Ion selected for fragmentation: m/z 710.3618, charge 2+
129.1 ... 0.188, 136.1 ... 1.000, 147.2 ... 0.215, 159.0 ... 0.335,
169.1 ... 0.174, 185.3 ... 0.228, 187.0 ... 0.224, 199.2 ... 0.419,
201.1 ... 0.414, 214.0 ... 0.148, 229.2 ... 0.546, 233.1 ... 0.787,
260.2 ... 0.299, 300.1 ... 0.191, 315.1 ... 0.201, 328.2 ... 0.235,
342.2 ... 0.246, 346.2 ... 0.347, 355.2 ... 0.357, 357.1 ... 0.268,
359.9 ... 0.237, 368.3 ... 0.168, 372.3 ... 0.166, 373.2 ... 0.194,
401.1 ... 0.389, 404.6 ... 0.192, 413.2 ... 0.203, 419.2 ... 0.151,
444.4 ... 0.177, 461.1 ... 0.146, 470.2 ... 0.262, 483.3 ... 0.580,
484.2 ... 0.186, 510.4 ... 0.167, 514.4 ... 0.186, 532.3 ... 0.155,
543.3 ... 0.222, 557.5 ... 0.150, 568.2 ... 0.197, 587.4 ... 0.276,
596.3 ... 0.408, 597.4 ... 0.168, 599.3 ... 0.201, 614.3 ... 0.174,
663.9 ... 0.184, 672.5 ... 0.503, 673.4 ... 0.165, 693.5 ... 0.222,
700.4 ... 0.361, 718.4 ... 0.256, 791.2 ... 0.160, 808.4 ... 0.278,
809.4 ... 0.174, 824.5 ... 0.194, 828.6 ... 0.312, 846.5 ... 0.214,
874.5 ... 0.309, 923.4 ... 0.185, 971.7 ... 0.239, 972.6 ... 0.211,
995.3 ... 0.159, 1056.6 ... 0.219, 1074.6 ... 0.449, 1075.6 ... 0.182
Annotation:
  233.1 y2
  346.2 y3
  1056.6 y9
  201.1 b2
  532.3 b5
  718.4 b6
  1074.6 b9
  328.2 y3-H2O
  700.4 b6-H2O
  461.1 y4 or b4
  136.1 imm(Y)
  159.0 imm(W)
  1075.6 b9 iso1
Best match: ISYPAWQIDLVD (confidence 99%)
Elemental formula: C67H98N14O20
Precursor mass error: +0.6 ppm
Share of listed intensity explained: 28%
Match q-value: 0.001
Taxon: Ruminiclostridium cellulolyticum
Specificity: one end was not made by the enzyme
Residues whose order the peaks leave open: I1-S2, P4-A5, Q7-D9, V11-D12

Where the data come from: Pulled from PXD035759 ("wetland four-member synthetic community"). The sample: organism: Ruminiclostridium cellulolyticum + Desulfovibrio vulgaris + Methanospirillum hungatei + Methanosaeta concilii; strain: H10 + Hildenborough + JF-1 + GP6; material: cells (quad-culture cell pellet); medium: modified VM medium with 10 g/L cellulose. The sample was digested using trypsin. MS2 spectra: HCD, acquired on LTQ Orbitrap Elite. Fragments were measured at unit resolution, so match them within 0.5 m/z.